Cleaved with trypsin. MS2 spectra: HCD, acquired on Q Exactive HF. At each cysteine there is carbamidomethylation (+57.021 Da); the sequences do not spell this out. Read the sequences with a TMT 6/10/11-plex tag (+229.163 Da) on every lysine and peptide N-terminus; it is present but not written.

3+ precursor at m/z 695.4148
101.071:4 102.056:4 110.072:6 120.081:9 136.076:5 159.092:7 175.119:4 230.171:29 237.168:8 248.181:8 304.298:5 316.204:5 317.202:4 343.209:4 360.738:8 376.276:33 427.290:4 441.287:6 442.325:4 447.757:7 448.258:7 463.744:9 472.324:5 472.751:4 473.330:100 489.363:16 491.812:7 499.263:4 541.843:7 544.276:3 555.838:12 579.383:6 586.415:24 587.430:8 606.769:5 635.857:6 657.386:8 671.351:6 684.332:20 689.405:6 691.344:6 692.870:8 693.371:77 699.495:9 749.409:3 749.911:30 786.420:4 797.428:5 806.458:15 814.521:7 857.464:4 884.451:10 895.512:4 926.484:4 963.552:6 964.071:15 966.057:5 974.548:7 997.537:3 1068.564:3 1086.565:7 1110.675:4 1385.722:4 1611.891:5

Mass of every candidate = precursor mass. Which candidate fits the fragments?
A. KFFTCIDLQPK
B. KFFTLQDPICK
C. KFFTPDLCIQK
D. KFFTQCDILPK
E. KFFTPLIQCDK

(D)

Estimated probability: 0.99
Peak annotations: Imm-Q = 101.071, Imm-F = 120.081, cleaved tag = 230.171, y2++ = 237.168, y1 = 376.276, b3++ = 441.287, y2 = 473.330, b4++ = 491.812, b5++ = 555.838, y3 = 586.415, b1 = 587.430, b6++ = 635.857, precursor-H2O+++ = 689.405, b7++ = 693.371, y4 = 699.495, y10++ = 749.409, b8++ = 749.911, b9++ = 806.458, y5 = 814.521, y6 = 974.548, b5 = 1110.675, b7 = 1385.722, b9 = 1611.891